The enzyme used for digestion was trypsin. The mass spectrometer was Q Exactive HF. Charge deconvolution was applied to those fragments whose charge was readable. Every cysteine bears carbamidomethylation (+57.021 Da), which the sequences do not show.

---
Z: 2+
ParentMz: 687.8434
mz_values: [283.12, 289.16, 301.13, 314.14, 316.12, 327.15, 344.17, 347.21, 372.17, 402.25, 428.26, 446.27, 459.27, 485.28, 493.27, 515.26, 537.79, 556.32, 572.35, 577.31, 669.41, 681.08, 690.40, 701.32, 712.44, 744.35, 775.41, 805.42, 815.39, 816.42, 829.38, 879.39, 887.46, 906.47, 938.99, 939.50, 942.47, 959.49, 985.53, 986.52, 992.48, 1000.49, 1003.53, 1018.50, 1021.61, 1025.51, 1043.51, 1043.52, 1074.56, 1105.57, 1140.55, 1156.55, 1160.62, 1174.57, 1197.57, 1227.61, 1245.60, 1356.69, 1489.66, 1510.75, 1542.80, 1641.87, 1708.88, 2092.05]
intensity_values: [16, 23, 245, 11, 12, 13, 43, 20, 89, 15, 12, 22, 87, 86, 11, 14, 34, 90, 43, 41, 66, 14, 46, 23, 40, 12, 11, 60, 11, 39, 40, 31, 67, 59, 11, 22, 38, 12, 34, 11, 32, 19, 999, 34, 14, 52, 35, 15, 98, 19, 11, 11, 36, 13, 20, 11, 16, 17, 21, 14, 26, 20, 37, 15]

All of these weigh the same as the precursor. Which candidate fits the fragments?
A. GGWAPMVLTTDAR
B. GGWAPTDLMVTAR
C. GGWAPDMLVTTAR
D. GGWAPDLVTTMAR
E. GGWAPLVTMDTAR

B
Compare the matched b and y ions: 6 for A, 11 for B, 7 for C, 6 for D and 7 for E.

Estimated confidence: 0.99
Peak assignments: [(1003.53, "y_9"), (301.13, "b_3"), (1074.56, "y_10"), (372.17, "b_4"), (805.42, "y_7"), (906.47, "y_8"), (690.40, "y_6"), (344.17, "a_4"), (577.31, "y_5"), (537.79, "y_10²⁺"), (446.27, "y_4"), (347.21, "y_3"), (283.12, "b_3-H2O"), (428.26, "y_4-H2O"), (314.14, "internal PTD"), (493.27, "y_9-H2O²⁺")]